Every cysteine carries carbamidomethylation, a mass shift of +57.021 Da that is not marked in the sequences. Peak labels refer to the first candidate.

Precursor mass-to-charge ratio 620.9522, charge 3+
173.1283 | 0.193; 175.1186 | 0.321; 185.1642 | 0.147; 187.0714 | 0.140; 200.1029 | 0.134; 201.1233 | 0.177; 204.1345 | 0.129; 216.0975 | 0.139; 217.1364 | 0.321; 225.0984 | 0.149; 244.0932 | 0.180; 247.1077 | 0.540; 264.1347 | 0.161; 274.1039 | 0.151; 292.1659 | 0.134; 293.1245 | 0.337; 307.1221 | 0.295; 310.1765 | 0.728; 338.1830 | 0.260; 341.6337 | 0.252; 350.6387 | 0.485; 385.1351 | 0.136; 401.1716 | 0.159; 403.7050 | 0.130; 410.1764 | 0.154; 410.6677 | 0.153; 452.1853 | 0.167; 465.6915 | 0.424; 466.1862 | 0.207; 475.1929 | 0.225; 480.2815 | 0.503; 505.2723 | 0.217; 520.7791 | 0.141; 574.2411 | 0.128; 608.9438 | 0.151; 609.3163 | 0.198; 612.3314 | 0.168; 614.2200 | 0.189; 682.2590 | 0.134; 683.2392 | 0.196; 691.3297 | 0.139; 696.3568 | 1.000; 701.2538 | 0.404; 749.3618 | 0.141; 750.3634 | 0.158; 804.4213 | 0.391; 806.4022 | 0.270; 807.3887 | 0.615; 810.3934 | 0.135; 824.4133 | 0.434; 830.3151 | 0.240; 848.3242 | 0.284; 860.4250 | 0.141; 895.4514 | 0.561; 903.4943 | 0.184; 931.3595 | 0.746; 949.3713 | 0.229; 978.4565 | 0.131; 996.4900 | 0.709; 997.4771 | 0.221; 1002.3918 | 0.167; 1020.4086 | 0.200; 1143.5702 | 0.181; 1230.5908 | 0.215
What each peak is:
310.18: y2 +YK
480.28: y4 +GI
696.36: y6 +TD
824.41: y7 +Q
895.45: y8 +A
996.49: y9 +T
1143.57: y10 +F
1230.59: y11 +S
292.17: y2-H2O
806.40: y7-H2O
807.39: y7-NH3
403.71: y7-H2O^2+
614.22: b5-NH3
307.12: b5-H2O^2+
701.25: b6-NH3
350.64: b6-H2O^2+
848.32: b7-NH3
949.37: b8-NH3
475.19: b8-NH3^2+
1020.41: b9-NH3
574.24: b10-H2O^2+
264.13: a2
200.10: int AQ
225.10: int SH
274.10: int TDG
Candidates:
* QYDSHSFTAQTDGIYK, 0.99
Modifications: none
Elemental formula: C82H117N21O29
Calculated monoisotopic mass: 1859.8326 Da
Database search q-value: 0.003
Neutral mass: 1859.835 Da

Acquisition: Metaproteomic survey of the coral holobiont in nine reef-building coral species sampled as apparently healthy colonies or colonies with Stony Coral Tissue Loss Disease (SCTLD), to find molecular traits of disease progression shared across species. The runs here cover six species. Experimental condition: organism: Dichocoenia stokesii; material: coral nubbin (tissue with skeleton). Digestion protease: trypsin. The instrument was Orbitrap Fusion Lumos.